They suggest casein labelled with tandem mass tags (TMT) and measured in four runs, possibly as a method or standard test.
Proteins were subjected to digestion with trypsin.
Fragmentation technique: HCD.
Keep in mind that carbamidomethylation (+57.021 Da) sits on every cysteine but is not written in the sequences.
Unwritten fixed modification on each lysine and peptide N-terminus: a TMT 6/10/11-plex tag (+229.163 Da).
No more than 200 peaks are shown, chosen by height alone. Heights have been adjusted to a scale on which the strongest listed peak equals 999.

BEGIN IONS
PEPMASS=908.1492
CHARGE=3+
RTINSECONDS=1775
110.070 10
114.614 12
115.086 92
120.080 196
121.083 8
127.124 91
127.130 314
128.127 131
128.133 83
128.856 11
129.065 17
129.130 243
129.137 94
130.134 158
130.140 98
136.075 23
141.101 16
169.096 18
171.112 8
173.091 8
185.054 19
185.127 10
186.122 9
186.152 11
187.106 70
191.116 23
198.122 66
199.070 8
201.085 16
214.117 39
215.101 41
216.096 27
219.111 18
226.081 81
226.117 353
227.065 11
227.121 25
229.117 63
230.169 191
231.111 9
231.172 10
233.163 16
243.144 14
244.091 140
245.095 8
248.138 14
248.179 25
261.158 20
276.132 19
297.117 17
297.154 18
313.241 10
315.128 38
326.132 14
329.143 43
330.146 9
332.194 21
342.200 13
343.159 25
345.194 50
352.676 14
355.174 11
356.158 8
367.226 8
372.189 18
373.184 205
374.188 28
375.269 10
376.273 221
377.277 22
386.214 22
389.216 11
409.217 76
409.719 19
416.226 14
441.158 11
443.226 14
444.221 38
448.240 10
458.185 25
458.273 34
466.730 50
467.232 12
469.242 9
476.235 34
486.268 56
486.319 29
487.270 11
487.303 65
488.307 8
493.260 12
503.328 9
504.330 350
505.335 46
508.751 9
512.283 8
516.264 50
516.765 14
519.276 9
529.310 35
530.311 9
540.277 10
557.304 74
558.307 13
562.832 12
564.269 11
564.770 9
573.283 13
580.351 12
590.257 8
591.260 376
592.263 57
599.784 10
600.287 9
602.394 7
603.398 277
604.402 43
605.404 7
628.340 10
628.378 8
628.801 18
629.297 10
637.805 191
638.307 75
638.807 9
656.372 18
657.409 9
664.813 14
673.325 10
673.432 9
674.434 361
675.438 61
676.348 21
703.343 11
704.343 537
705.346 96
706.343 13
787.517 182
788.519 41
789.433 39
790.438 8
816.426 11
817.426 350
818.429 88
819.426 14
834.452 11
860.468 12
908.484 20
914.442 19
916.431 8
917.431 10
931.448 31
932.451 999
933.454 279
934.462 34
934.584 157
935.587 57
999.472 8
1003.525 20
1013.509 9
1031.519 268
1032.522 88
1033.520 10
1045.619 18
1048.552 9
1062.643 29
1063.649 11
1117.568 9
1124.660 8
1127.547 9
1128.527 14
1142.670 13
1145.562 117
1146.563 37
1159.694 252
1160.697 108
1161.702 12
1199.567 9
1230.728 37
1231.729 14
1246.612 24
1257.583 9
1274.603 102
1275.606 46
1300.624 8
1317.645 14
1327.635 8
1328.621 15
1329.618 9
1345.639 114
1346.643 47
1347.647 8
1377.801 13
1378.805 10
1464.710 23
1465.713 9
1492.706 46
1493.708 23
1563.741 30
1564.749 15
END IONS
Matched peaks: 376.273 y1 +K, 504.330 y2 +Q, 603.398 y3 +V, 674.434 y4 +A, 787.517 y5 +L, 934.584 y6 +F, 1062.643 y7 +Q, 1159.694 y8 +P, 580.351 y8 2+, 1230.728 y9 +A, 1377.801 y10 +F, 345.194 b1 +D, 476.235 b2 +M, 591.260 b3 +D, 704.343 b4 +L, 817.426 b5 +I, 932.451 b6 +D, 1031.519 b7 +V, 1145.562 b8 +N, 1274.603 b9 +E, 1345.639 b10 +A, 1492.706 b11 +F, 1563.741 b12 +A, 486.319 y2-H2O, 487.303 y2-NH3, 657.409 y4-NH3, 1045.619 y7-NH3, 1142.670 y8-NH3, 914.442 b6-H2O, 1013.509 b7-H2O, 1127.547 b8-H2O, 1128.527 b8-NH3, 1257.583 b9-NH3, 1327.635 b10-H2O, 1328.621 b10-NH3, 448.240 a2, 676.348 a4, 789.433 a5, 1003.525 a7, 1117.568 a8, 1246.612 a9, 1317.645 a10, 1464.710 a11, 141.101 AP-CO internal, 169.096 AP internal, 171.112 AV internal, 173.091 EA-CO internal, 185.127 LA internal, 186.122 VN-CO internal, 187.106 DV-CO internal, 191.116 AF-CO internal, 198.122 PQ-CO internal, 201.085 EA internal, 214.117 VN internal, 215.101 DV internal, 216.096 NE-CO internal, 219.111 AF internal, 226.081 NE-H2O internal, 226.117 PQ internal, 229.117 DL internal, 233.163 FL-CO internal, 244.091 NE internal, 248.138 QF-CO internal, 261.158 FL internal, 276.132 QF internal, 297.117 NEA-H2O internal, 297.154 APQ internal, 315.128 NEA internal, 329.143 DVN internal, 332.194 FLA internal, 342.200 DLI internal, 343.159 VNE internal, 373.184 PQF internal, 389.216 QFL internal, 444.221 FAPQ internal, 458.185 DVNE internal, 486.268 PQFL internal, 557.304 PQFLA internal, 656.372 PQFLAV internal, 120.080 imm F, 230.169 tag ion, 127.124 reporter, 127.130 reporter, 128.127 reporter, 128.133 reporter, 129.130 reporter, 129.137 reporter, 130.134 reporter, 130.140 reporter, 121.083 imm F isotope, 227.121 PQ internal isotope, 231.172 tag ion isotope, 245.095 NE internal isotope, 330.146 DVN internal isotope, 374.188 PQF internal isotope, 377.277 y1 isotope, 487.270 PQFL internal isotope, 488.307 y2-NH3 isotope, 505.335 y2 isotope, 558.307 PQFLA internal isotope, 592.263 b3 isotope, 604.402 y3 isotope, 605.404 y3 2nd isotope, 675.438 y4 isotope, 705.346 b4 isotope, 706.343 b4 2nd isotope, 788.519 y5 isotope, 790.438 a5 isotope, 818.429 b5 isotope, 819.426 b5 2nd isotope, 933.454 b6 isotope, 934.462 b6 2nd isotope, 935.587 y6 isotope, 1032.522 b7 isotope, 1033.520 b7 2nd isotope, 1063.649 y7 isotope, 1146.563 b8 isotope, 1160.697 y8 isotope, 1161.702 y8 2nd isotope, 1231.729 y9 isotope, 1275.606 b9 isotope, 1329.618 b10-NH3 isotope, 1346.643 b10 isotope, 1347.647 b10 2nd isotope, 1378.805 y10 isotope, 1465.713 a11 isotope, 1493.708 b11 isotope, 1564.749 b12 isotope
Assignment: DMDLIDVNEAFAPQFLAVQK
How sure: 99%
Not ruled out: none
Share of listed intensity explained: 88%; Cleavages seen: 19 of 19; Precursor neutral mass: 2721.426 Da; Residues the ladder does not order: none